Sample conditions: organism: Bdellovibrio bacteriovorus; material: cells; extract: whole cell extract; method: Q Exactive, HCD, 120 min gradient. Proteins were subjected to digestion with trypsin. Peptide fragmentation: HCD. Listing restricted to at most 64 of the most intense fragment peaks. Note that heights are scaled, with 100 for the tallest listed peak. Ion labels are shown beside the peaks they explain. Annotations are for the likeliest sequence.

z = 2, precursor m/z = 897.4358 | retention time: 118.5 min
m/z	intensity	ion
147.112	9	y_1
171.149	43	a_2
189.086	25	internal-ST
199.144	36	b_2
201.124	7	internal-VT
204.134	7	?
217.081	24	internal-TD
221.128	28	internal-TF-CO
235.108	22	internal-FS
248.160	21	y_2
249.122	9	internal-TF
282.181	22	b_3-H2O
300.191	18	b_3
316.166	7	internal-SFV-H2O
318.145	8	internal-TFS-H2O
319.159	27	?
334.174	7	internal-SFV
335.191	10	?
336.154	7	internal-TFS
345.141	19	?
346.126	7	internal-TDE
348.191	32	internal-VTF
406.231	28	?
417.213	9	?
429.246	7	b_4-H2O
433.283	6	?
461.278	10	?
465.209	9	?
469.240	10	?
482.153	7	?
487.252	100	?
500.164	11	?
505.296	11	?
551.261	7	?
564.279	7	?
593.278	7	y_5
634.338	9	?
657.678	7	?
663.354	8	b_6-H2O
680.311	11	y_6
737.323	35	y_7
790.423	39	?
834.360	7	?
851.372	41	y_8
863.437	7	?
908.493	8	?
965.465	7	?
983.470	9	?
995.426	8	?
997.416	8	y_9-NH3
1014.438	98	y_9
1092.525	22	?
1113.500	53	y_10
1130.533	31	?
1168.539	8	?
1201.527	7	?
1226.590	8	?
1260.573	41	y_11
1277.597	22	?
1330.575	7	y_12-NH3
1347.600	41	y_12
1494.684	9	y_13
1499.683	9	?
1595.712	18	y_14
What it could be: {"VVTFSFVYNGSTDETK": 0.99}
Modified residues: none
Share of listed intensity explained: 60%